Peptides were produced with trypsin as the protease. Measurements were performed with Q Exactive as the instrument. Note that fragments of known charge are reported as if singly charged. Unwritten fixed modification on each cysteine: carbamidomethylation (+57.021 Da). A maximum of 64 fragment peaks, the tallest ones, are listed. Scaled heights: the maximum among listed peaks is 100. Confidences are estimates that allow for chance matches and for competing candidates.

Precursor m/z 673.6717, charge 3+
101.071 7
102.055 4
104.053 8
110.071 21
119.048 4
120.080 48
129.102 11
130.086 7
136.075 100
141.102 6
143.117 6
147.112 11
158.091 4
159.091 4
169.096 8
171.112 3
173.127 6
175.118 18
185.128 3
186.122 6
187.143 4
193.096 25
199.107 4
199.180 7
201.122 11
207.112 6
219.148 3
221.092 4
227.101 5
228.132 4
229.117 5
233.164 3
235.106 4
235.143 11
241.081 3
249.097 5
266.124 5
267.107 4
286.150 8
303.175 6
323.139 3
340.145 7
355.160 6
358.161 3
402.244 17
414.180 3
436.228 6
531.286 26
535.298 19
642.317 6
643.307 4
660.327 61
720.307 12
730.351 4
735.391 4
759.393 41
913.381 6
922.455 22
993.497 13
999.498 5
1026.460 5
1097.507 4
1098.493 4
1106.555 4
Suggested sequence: HQGLVPEQMTYFEQLAK
P(correct): 90%
Modified residues: none
Calculated monoisotopic mass: 2017.9931 Da
Precursor error: +0.1 ppm
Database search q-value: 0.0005
Order taken from the database: H1-Q2, G3-L4, P6-M9, T10-Y11, F12-A16
Assignments:
101.071 7 imm Q
102.055 4 imm E
104.053 8 imm M
110.071 21 imm H
119.048 4 ?
120.080 48 imm F
129.102 11 y1-18
130.086 7 y1-17
136.075 100 imm Y
141.102 6 ?
143.117 6 ?
147.112 11 y1
158.091 4 ?
159.091 4 ?
169.096 8 ?
171.112 3 ?
173.127 6 ?
175.118 18 ?
185.128 3 ?
186.122 6 ?
187.143 4 ?
193.096 25 ?
199.107 4 ?
199.180 7 ?
201.122 11 y2-17
207.112 6 ?
219.148 3 ?
221.092 4 ?
227.101 5 ?
228.132 4 ?
229.117 5 ?
233.164 3 ?
235.106 4 ?
235.143 11 ?
241.081 3 ?
249.097 5 b2-17
266.124 5 b2
267.107 4 ?
286.150 8 ?
303.175 6 ?
323.139 3 ?
340.145 7 ?
355.160 6 int. PEQ
358.161 3 ?
402.244 17 ?
414.180 3 ?
436.228 6 b4
531.286 26 ?
535.298 19 b5
642.317 6 ?
643.307 4 ?
660.327 61 ?
720.307 12 ?
730.351 4 ?
735.391 4 y6
759.393 41 ?
913.381 6 ?
922.455 22 ?
993.497 13 ?
999.498 5 y8
1026.460 5 ?
1097.507 4 ?
1098.493 4 ?
1106.555 4 ?